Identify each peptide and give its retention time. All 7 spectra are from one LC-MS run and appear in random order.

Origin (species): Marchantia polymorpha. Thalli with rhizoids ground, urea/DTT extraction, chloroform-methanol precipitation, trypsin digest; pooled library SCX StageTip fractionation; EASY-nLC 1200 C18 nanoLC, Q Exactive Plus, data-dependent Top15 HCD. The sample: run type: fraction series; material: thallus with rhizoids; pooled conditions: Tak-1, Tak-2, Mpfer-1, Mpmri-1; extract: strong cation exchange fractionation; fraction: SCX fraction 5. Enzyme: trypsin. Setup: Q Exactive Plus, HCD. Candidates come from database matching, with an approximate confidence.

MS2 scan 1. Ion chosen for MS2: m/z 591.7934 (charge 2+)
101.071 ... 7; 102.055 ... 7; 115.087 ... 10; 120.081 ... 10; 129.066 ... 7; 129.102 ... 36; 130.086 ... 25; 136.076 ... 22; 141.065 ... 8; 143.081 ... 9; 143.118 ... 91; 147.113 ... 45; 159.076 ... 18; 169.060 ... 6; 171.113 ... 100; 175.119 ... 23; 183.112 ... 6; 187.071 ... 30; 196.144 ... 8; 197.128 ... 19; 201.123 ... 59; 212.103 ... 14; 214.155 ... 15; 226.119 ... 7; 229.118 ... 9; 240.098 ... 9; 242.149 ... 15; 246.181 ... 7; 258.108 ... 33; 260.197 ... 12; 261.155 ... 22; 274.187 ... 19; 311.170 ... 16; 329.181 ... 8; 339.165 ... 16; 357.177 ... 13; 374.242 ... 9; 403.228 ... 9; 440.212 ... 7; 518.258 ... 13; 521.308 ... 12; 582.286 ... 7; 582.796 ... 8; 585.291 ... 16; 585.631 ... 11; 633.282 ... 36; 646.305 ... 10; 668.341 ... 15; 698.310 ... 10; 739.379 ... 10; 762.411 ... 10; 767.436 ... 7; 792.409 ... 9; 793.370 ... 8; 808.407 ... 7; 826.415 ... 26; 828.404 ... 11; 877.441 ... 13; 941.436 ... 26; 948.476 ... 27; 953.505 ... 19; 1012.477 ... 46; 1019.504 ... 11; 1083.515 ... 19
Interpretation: VAADSAM[+15.9949]FLNK, 0.99
Annotation:
m/z 115.087: internal AA-28
m/z 120.081: immonium F
m/z 129.102: y1-18
m/z 130.086: y1-17
m/z 141.065: internal SA-18
m/z 143.081: internal AA
m/z 143.118: a2
m/z 147.113: y1
m/z 159.076: internal SA
m/z 171.113: b2
m/z 187.071: internal AD
m/z 214.155: a3
m/z 242.149: b3
m/z 258.108: internal AAD
m/z 261.155: y2
m/z 329.181: a4
m/z 339.165: b4-18
m/z 357.177: b4
m/z 374.242: y3
m/z 521.308: y4
m/z 668.341: y5
m/z 739.379: y6
m/z 762.411: y7-64
m/z 808.407: y7-18
m/z 826.415: y7
m/z 877.441: y8-64
m/z 941.436: y8
m/z 948.476: y9-64
m/z 1012.477: y9
m/z 1083.515: y10
Eluted at 47.7 min

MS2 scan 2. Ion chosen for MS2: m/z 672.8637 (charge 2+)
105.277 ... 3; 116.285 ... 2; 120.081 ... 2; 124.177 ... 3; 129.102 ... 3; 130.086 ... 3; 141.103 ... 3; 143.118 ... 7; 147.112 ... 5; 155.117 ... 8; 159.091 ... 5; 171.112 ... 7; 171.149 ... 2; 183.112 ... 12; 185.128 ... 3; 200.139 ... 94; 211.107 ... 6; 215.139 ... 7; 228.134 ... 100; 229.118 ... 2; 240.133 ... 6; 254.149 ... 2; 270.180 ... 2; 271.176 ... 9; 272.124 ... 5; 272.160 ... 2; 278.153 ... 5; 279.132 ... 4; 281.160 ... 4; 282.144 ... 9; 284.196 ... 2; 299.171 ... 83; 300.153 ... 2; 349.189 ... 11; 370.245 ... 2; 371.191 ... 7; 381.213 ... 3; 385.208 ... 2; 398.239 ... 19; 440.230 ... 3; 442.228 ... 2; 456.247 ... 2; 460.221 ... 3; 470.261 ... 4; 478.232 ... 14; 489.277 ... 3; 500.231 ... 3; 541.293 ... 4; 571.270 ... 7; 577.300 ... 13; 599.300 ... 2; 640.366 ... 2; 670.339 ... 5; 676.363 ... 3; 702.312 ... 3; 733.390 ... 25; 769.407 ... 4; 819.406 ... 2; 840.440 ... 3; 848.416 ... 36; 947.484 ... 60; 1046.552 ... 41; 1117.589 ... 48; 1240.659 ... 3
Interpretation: NLAVVDGVVEAMK, 0.99
Annotation:
m/z 129.102: y1-18
m/z 130.086: y1-17
m/z 143.118: internal AV-28
m/z 147.112: y1
m/z 171.112: internal AV
m/z 185.128: internal LA
m/z 200.139: a2
m/z 211.107: b2-17
m/z 228.134: b2
m/z 229.118: internal VE
m/z 270.180: internal AVV
m/z 271.176: a3
m/z 272.124: internal VDG
m/z 278.153: y2
m/z 281.160: b3-18
m/z 282.144: b3-17
m/z 284.196: internal LAV
m/z 299.171: b3
m/z 300.153: internal VEA
m/z 349.189: y3
m/z 370.245: a4
m/z 371.191: internal VVDG
m/z 381.213: b4-17
m/z 385.208: internal AVVD
m/z 398.239: b4
m/z 460.221: y4-18
m/z 478.232: y4
m/z 577.300: y5
m/z 676.363: y6
m/z 733.390: y7
m/z 848.416: y8
m/z 947.484: y9
m/z 1046.552: y10
m/z 1117.589: y11
Eluted at 83.7 min

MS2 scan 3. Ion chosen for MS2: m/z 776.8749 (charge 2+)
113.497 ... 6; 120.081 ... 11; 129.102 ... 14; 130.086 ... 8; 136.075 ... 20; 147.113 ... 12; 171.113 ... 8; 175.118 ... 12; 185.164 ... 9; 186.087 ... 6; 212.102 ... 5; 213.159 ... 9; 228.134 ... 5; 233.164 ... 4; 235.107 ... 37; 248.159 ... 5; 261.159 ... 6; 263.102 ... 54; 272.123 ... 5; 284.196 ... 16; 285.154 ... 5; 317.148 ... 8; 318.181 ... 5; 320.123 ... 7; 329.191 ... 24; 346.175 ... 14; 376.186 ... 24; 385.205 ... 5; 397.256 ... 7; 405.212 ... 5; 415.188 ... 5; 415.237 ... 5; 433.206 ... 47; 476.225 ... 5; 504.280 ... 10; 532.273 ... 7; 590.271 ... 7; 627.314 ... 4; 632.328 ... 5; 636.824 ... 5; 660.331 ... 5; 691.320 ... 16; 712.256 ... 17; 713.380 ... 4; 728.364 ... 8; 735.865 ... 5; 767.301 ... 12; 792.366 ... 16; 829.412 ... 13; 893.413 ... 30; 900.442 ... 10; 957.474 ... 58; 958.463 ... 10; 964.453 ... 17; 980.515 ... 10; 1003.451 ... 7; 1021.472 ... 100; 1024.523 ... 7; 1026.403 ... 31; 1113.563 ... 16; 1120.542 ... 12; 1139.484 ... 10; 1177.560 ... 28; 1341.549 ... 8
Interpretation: DFLGVGATTTNM[+15.9949]PGR, 0.99
Annotation:
m/z 120.081: immonium F
m/z 171.113: internal LG
m/z 175.118: y1
m/z 228.134: internal VGA
m/z 233.164: internal FL-28
m/z 235.107: a2
m/z 261.159: internal FL
m/z 263.102: b2
m/z 285.154: internal GVGA
m/z 318.181: internal FLG
m/z 329.191: y3
m/z 376.186: b3
m/z 405.212: a4
m/z 433.206: b4
m/z 476.225: y4
m/z 504.280: a5
m/z 532.273: b5
m/z 590.271: y5
m/z 636.824: y13-18(2+)
m/z 660.331: b7
m/z 691.320: y6
m/z 728.364: y7-64
m/z 792.366: y7
m/z 829.412: y8-64
m/z 893.413: y8
m/z 957.474: y10-64
m/z 964.453: y9
m/z 1003.451: y10-18
m/z 1021.472: y10
m/z 1113.563: y12-64
m/z 1120.542: y11
m/z 1177.560: y12
Eluted at 68.3 min

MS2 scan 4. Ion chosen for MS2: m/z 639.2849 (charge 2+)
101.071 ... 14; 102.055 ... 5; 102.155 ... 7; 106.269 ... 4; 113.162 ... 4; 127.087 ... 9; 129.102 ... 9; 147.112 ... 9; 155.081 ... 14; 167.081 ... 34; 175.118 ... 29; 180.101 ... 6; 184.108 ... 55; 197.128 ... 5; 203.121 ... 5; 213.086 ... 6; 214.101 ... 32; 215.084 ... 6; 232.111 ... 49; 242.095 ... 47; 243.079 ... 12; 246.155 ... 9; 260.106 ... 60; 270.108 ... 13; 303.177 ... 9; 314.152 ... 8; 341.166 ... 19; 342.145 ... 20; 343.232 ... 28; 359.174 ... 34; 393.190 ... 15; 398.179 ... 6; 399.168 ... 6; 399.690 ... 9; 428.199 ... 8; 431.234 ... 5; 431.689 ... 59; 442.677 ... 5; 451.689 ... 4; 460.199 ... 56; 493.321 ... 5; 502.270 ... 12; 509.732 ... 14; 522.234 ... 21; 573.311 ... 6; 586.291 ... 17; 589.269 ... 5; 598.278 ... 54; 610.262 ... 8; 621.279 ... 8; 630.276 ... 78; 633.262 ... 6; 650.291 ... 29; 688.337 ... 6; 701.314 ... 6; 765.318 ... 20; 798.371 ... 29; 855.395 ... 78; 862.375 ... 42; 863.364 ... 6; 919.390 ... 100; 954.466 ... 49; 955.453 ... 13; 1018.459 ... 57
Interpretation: QMVGPDQEM[+15.9949]AR, 0.99
Annotation:
m/z 101.071: a1
m/z 102.055: immonium E
m/z 127.087: internal GP-28
m/z 155.081: internal GP
m/z 175.118: y1
m/z 213.086: internal PD
m/z 232.111: a2
m/z 242.095: b2-18
m/z 243.079: b2-17
m/z 246.155: y2
m/z 260.106: b2
m/z 270.108: internal GPD
m/z 341.166: b3-18
m/z 342.145: b3-17
m/z 359.174: b3
m/z 393.190: y3
m/z 399.168: b4-17
m/z 399.690: y7-64(2+)
m/z 428.199: y8-64(2+)
m/z 431.689: y7(2+)
m/z 451.689: y8-17(2+)
m/z 460.199: y8(2+)
m/z 509.732: y9(2+)
m/z 522.234: y4
m/z 586.291: y5-64
m/z 610.262: b6-18
m/z 630.276: precursor-18(2+)
m/z 633.262: y5-17
m/z 650.291: y5
m/z 701.314: y6-64
m/z 765.318: y6
m/z 798.371: y7-64
m/z 855.395: y8-64
m/z 862.375: y7
m/z 919.390: y8
m/z 954.466: y9-64
m/z 1018.459: y9
Eluted at 27.5 min

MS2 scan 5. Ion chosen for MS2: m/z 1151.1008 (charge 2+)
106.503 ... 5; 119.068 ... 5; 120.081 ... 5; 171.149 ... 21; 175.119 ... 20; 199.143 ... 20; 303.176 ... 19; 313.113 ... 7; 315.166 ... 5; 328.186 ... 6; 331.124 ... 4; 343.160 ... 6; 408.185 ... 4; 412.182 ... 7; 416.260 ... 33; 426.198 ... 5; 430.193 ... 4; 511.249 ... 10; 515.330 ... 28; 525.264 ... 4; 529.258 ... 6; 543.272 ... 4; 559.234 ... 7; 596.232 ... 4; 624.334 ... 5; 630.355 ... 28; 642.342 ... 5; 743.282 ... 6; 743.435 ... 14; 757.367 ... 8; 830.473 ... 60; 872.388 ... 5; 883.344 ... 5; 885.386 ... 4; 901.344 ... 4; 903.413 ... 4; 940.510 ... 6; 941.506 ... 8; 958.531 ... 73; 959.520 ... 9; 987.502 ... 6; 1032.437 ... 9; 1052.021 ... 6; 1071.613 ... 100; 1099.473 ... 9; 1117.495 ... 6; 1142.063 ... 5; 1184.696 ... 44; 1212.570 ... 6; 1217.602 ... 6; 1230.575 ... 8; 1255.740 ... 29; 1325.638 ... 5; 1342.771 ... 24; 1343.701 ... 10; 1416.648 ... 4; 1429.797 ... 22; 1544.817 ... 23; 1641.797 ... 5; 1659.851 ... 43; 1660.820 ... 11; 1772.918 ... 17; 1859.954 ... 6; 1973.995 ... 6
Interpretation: VVEGGSLDDSSAIIQSLDVLQR, 0.99
Annotation:
m/z 171.149: a2
m/z 175.119: y1
m/z 199.143: b2
m/z 303.176: y2
m/z 315.166: internal GGSL
m/z 328.186: b3
m/z 331.124: internal EGGS
m/z 343.160: internal VEGG
m/z 416.260: y3
m/z 511.249: b6-18
m/z 515.330: y4
m/z 529.258: b6
m/z 624.334: b7-18
m/z 630.355: y5
m/z 642.342: b7
m/z 743.435: y6
m/z 757.367: b8
m/z 830.473: y7
m/z 872.388: b9
m/z 940.510: y8-18
m/z 941.506: y8-17
m/z 958.531: y8
m/z 987.502: y19(2+)
m/z 1052.021: y20(2+)
m/z 1071.613: y9
m/z 1099.473: b12-18
m/z 1117.495: b12
m/z 1184.696: y10
m/z 1212.570: b13-18
m/z 1230.575: b13
m/z 1255.740: y11
m/z 1325.638: b14-18
m/z 1342.771: y12
m/z 1429.797: y13
m/z 1544.817: y14
m/z 1659.851: y15
m/z 1772.918: y16
m/z 1859.954: y17
m/z 1973.995: y19
Eluted at 93.6 min

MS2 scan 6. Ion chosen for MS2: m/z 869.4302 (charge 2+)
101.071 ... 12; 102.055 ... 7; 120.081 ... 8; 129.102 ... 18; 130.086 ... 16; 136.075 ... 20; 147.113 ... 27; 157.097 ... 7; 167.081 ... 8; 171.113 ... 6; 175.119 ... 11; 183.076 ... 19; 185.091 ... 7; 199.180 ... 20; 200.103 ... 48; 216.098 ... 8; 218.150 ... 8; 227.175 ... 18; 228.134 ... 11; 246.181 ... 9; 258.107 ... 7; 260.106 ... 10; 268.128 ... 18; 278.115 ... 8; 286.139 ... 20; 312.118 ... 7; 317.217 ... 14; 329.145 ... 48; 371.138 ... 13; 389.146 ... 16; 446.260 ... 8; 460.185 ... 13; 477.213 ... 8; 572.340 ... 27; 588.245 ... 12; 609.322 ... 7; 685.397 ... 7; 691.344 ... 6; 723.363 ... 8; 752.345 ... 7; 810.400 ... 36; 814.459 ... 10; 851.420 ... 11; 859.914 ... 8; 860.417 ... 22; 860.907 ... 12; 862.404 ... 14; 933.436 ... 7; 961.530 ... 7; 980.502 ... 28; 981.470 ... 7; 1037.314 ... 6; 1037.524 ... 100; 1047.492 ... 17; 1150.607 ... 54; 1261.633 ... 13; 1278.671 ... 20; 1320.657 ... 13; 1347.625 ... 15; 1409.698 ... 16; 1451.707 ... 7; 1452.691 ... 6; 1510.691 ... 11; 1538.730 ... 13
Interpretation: AQEMQLGGISNYEAVK, 0.99
Annotation:
m/z 101.071: immonium Q
m/z 102.055: immonium E
m/z 129.102: y1-18
m/z 130.086: y1-17
m/z 136.075: immonium Y
m/z 147.113: y1
m/z 171.113: internal LG
m/z 183.076: b2-17
m/z 200.103: b2
m/z 228.134: internal LGG
m/z 246.181: y2
m/z 258.107: internal QE
m/z 260.106: internal MQ
m/z 278.115: internal NY
m/z 312.118: b3-17
m/z 317.217: y3
m/z 329.145: b3
m/z 371.138: internal QEM-18
m/z 389.146: internal QEM
m/z 446.260: y4
m/z 460.185: b4
m/z 588.245: b5
m/z 609.322: y5
m/z 723.363: y6
m/z 810.400: y7
m/z 860.417: precursor-18(2+)
m/z 860.907: precursor-17(2+)
m/z 980.502: y9
m/z 1037.524: y10
m/z 1150.607: y11
m/z 1261.633: y12-17
m/z 1278.671: y12
m/z 1409.698: y13
Eluted at 73.6 min

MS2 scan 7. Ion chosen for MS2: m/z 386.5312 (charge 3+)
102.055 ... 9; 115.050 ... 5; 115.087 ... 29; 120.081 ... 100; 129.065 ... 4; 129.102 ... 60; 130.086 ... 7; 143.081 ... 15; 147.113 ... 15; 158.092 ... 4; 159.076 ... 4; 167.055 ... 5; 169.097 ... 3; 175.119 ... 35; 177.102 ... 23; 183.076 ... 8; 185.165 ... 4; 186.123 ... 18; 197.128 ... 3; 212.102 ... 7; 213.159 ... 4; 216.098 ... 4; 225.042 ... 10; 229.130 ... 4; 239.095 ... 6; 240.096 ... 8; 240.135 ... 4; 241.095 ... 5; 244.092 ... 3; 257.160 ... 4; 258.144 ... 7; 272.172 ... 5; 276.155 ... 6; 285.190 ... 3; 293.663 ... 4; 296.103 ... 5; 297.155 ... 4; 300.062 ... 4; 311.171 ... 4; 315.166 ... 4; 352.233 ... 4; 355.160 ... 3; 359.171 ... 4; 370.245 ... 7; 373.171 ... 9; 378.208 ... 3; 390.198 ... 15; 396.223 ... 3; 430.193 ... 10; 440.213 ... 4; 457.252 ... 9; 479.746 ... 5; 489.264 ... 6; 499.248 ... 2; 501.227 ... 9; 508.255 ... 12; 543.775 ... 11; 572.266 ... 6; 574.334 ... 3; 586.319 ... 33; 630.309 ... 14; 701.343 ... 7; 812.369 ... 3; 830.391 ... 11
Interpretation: AAGKEDPVNEK, 0.99
Annotation:
m/z 102.055: immonium E
m/z 115.087: a2
m/z 129.102: y1-18
m/z 130.086: y1-17
m/z 143.081: b2
m/z 147.113: y1
m/z 257.160: internal AGK
m/z 258.144: y2-18
m/z 276.155: y2
m/z 293.663: y5(2+)
m/z 297.155: internal GKE-18
m/z 311.171: b4-17
m/z 315.166: internal GKE
m/z 373.171: y3-17
m/z 390.198: y3
m/z 430.193: internal GKED
m/z 440.213: b5-17
m/z 479.746: y8(2+)
m/z 489.264: y4
m/z 499.248: y9-18(2+)
m/z 508.255: y9(2+)
m/z 543.775: y10(2+)
m/z 572.266: b6
m/z 586.319: y5
m/z 701.343: y6
m/z 830.391: y7
Eluted at 7.3 min